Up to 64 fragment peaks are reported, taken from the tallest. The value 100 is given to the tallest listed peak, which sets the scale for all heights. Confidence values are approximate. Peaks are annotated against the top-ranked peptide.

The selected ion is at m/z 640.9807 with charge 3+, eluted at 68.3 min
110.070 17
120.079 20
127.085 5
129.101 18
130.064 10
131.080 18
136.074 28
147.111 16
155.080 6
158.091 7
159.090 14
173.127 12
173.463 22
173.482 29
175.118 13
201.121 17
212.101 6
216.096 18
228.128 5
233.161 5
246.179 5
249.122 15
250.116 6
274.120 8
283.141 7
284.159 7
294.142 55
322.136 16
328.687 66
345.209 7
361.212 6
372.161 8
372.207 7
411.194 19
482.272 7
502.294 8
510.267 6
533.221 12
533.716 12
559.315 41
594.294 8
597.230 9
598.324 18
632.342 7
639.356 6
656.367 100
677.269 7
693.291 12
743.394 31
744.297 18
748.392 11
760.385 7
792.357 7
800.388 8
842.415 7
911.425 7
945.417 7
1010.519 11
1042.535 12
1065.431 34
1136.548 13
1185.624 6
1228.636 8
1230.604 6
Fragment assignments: {"y1 +K": 147.111, "y2 +V": 246.179, "y5 +GAQ": 502.294, "y6 +G": 559.315, "y7 +P": 656.367, "y7++": 328.687, "y8 +S": 743.394, "y8++": 372.207, "y11 +ADL": 1042.535, "y12 +W": 1228.636, "y15++ +FSH": 800.388, "b2 +[Carbamidomethyl]-TY": 322.136, "b5 +FSH": 693.291, "b8 +WAD": 1065.431, "b8++": 533.221, "y1-H2O": 129.101, "a1": 131.080, "a2": 294.142, "PG-CO internal": 127.085, "PG internal": 155.080, "LS-CO internal": 173.127, "LS internal": 201.121, "PGG internal": 212.101, "FSH internal": 372.161, "PGGAQ internal": 411.194, "PGGAQV internal": 510.267, "imm. H": 110.070, "imm. F": 120.079, "imm. Y": 136.074, "imm. W": 159.090}
ID: [Carbamidomethyl]-TYFSHWADLSPGGAQVK
Probability: 0.65
Other possibilities: something else (0.35)
Measured neutral mass: 1919.920 Da

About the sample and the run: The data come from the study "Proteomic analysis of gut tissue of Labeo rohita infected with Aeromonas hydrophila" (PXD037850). Sample: Labeo rohita. Cleaved with trypsin. Acquired on Orbitrap Fusion with HCD.